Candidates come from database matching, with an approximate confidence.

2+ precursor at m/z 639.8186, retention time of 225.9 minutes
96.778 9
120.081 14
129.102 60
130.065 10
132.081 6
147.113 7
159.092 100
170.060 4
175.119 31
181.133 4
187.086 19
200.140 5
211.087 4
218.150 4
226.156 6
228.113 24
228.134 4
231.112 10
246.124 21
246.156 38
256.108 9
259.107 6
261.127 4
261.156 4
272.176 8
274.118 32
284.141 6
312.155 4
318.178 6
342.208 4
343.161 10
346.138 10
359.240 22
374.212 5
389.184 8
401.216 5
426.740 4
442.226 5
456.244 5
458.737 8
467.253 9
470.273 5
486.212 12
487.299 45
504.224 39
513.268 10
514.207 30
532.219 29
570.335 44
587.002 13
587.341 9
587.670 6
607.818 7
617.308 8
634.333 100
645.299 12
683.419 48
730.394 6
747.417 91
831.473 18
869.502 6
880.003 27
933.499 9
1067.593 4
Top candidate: (pyro)-QFSWLM(ox)QLAR
Conf.: 0.99
Modified residues: cyclisation to pyroglutamate on the N-terminus and oxidation on M6
Chemical formula: C59H87N15O15S
Calculated mass: 1277.6227 Da
Mass error: -0.0 ppm
Bond coverage: 8 of 9
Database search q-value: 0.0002
Fragment assignments:
y1: 175.119
y2: 246.156
y3: 359.240
y4: 487.299
y5: 634.333
y6: 747.417
y6(2+): 374.212
y7: 933.499
y7(2+): 467.253
b2: 259.107
b3: 346.138
b4: 532.219
b5: 645.299
y4-NH3: 470.273
y5-CH4SO: 570.335
y5-NH3: 617.308
y6-CH4SO: 683.419
y6-NH3: 730.394
y7-CH4SO: 869.502
y7-NH3(2+): 458.737
b4-H2O: 514.207
a2: 231.112
a4: 504.224
precursor-CH4SO(2+): 607.818
internal-SW-CO: 246.124
internal-SW-H2O: 256.108
internal-LM(ox): 261.127
internal-SW: 274.118
internal-LM(ox)Q: 389.184
Imm-F: 120.081
Imm-W: 159.092

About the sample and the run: The proteins underwent trypsin digestion. Which instrument and fragmentation? Q Exactive and HCD.